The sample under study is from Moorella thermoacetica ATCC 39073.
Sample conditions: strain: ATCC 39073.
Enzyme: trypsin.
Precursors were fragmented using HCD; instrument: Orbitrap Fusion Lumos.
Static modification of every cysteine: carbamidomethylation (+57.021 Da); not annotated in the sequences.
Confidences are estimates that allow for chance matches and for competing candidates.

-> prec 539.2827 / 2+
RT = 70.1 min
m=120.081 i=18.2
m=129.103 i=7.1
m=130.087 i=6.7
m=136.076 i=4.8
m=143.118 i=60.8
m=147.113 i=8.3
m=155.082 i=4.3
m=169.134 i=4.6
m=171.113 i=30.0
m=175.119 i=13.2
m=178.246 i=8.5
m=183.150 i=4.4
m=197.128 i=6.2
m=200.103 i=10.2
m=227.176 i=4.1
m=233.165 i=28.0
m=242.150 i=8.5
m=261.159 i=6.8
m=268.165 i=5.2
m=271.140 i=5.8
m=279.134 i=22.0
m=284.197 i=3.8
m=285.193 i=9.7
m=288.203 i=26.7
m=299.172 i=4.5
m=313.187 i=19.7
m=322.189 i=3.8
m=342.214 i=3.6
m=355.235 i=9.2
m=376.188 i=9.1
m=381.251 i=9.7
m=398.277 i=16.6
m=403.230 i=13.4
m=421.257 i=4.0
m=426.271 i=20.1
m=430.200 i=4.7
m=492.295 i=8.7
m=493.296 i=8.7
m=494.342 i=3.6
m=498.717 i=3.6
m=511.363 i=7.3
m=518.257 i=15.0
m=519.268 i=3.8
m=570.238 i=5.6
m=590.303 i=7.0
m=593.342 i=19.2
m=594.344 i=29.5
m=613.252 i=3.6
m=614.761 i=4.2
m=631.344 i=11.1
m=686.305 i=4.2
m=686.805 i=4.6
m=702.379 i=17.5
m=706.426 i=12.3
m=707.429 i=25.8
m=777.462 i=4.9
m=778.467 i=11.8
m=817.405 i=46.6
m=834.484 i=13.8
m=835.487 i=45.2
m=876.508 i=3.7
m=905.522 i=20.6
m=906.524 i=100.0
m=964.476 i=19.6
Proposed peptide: IFDALN(+0.98)DLR (high)
Monoisotopic mass: 1076.5502 Da
Precursor mass error: +0.6 ppm
Matched intensity: 25%
Cleavages seen: 8 of 8
Neutral mass: 1076.551 Da
Order not fixed by the main ion series: none
Peaks accounted for:
m=120.081 i=18.2 = imm F
m=129.103 i=7.1 = unassigned
m=130.087 i=6.7 = unassigned
m=136.076 i=4.8 = unassigned
m=143.118 i=60.8 = unassigned
m=147.113 i=8.3 = unassigned
m=155.082 i=4.3 = unassigned
m=169.134 i=4.6 = unassigned
m=171.113 i=30.0 = unassigned
m=175.119 i=13.2 = y1
m=178.246 i=8.5 = unassigned
m=183.150 i=4.4 = unassigned
m=197.128 i=6.2 = unassigned
m=200.103 i=10.2 = unassigned
m=227.176 i=4.1 = unassigned
m=233.165 i=28.0 = a2
m=242.150 i=8.5 = unassigned
m=261.159 i=6.8 = b2
m=268.165 i=5.2 = unassigned
m=271.140 i=5.8 = unassigned
m=279.134 i=22.0 = unassigned
m=284.197 i=3.8 = unassigned
m=285.193 i=9.7 = unassigned
m=288.203 i=26.7 = y2
m=299.172 i=4.5 = unassigned
m=313.187 i=19.7 = unassigned
m=322.189 i=3.8 = unassigned
m=342.214 i=3.6 = unassigned
m=355.235 i=9.2 = unassigned
m=376.188 i=9.1 = b3
m=381.251 i=9.7 = unassigned
m=398.277 i=16.6 = unassigned
m=403.230 i=13.4 = y3
m=421.257 i=4.0 = unassigned
m=426.271 i=20.1 = unassigned
m=430.200 i=4.7 = unassigned
m=492.295 i=8.7 = unassigned
m=493.296 i=8.7 = unassigned
m=494.342 i=3.6 = unassigned
m=498.717 i=3.6 = unassigned
m=511.363 i=7.3 = unassigned
m=518.257 i=15.0 = y4
m=519.268 i=3.8 = unassigned
m=570.238 i=5.6 = unassigned
m=590.303 i=7.0 = unassigned
m=593.342 i=19.2 = unassigned
m=594.344 i=29.5 = unassigned
m=613.252 i=3.6 = unassigned
m=614.761 i=4.2 = unassigned
m=631.344 i=11.1 = y5
m=686.305 i=4.2 = unassigned
m=686.805 i=4.6 = unassigned
m=702.379 i=17.5 = y6
m=706.426 i=12.3 = unassigned
m=707.429 i=25.8 = unassigned
m=777.462 i=4.9 = unassigned
m=778.467 i=11.8 = unassigned
m=817.405 i=46.6 = y7
m=834.484 i=13.8 = unassigned
m=835.487 i=45.2 = unassigned
m=876.508 i=3.7 = unassigned
m=905.522 i=20.6 = unassigned
m=906.524 i=100.0 = unassigned
m=964.476 i=19.6 = y8